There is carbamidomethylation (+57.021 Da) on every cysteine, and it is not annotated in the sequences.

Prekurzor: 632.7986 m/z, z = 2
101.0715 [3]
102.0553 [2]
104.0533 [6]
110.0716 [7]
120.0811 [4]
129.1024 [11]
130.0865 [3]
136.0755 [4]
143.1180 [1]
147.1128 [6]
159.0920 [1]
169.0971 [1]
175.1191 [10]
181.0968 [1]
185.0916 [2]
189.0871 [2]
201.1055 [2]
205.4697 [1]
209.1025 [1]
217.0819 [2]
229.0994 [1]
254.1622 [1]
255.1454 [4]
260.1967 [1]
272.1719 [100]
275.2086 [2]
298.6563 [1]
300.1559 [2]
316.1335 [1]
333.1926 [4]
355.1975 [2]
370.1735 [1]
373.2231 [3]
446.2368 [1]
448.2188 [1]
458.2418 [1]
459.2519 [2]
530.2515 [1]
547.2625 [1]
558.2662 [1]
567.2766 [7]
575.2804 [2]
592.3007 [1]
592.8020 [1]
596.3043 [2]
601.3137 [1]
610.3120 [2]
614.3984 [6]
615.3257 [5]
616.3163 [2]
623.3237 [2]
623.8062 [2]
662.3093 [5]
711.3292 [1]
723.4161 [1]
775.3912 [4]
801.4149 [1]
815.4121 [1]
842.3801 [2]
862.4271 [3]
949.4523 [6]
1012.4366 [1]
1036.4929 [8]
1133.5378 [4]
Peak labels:
175.1191: y1 +R
272.1719: y2 +P
446.2368: y4 +SS
575.2804: y5 +E
662.3093: y6 +S
775.3912: y7 +L
862.4271: y8 +S
949.4523: y9 +S
1036.4929: y10 +S
1133.5378: y11 +P
567.2766: y11(2+)
229.0994: b2 +MP
316.1335: b3 +S
254.1622: y2-H2O
255.1454: y2-NH3
558.2662: y11-H2O(2+)
201.1055: a2
185.0916: internal PS
189.0871: internal SE-CO
217.0819: internal SE
102.0553: immonium E
104.0533: immonium M
Best hit: MPSSSLSESSPR
Assignment confidence: 99%
Modifications: none | Matched intensity: 64% | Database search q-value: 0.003 | From protein: Zinc finger C3H1 domain-containing protein (ZFC3H1, O60293) | Protein positions: 119-130 | Observed mass: 1263.583 Da | Residues whose order the peaks leave open: none

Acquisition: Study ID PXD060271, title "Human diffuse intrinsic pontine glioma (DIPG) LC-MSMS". The biological source of the sample is Homo sapiens. The protease here was trypsin. Data were collected with HCD fragmentation on Q Exactive HF.